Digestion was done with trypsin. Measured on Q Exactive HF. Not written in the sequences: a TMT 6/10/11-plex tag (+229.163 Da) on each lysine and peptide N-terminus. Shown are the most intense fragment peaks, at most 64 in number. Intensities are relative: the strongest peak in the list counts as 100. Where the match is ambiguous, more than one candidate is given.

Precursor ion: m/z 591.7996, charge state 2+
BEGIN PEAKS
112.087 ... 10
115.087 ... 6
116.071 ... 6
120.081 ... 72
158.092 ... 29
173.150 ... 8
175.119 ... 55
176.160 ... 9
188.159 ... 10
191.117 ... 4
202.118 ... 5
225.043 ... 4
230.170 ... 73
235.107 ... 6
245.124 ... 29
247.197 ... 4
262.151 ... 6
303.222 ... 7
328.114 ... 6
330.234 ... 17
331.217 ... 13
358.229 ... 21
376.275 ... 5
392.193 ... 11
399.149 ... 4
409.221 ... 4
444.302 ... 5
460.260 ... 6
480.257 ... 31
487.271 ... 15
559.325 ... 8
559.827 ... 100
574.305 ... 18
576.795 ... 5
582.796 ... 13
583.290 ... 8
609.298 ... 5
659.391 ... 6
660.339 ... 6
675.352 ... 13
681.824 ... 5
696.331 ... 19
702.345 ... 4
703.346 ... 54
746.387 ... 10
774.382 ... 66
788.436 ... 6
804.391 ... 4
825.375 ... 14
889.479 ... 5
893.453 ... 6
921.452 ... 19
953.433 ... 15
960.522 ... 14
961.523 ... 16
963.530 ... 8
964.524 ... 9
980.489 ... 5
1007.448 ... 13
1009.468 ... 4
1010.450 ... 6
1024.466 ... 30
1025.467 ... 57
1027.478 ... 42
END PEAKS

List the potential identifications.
{"QESEAFSR": 0.99}

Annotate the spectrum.
112.087 is imm(R-NH3), 120.081 is imm(F), 158.092 is y1-NH3, 175.119 is y1, 230.170 is cleaved tag, 235.107 is int FS, 245.124 is y2-NH3, 262.151 is y2, 330.234 is a1, 358.229 is b1, 392.193 is y3-NH3, 409.221 is y3, 480.257 is y4, 487.271 is b2, 574.305 is b3, 582.796 is parent-H2O^2+, 583.290 is parent-NH3^2+, 609.298 is y5, 675.352 is a4, 696.331 is y6, 703.346 is b4, 746.387 is a5, 774.382 is b5, 825.375 is y7, 893.453 is a6, 921.452 is b6

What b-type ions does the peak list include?
b1, b2, b3, b4, b5 and b6.

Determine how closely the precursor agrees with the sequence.
Compared with the calculated m/z (591.8013), the error amounts to -2.8 ppm.

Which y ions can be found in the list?
y1, y2, y3, y4, y5, y6 and y7.

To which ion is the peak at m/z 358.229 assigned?
m/z 358.229 is identified as b1, representing the first residue (Q), charge 1+.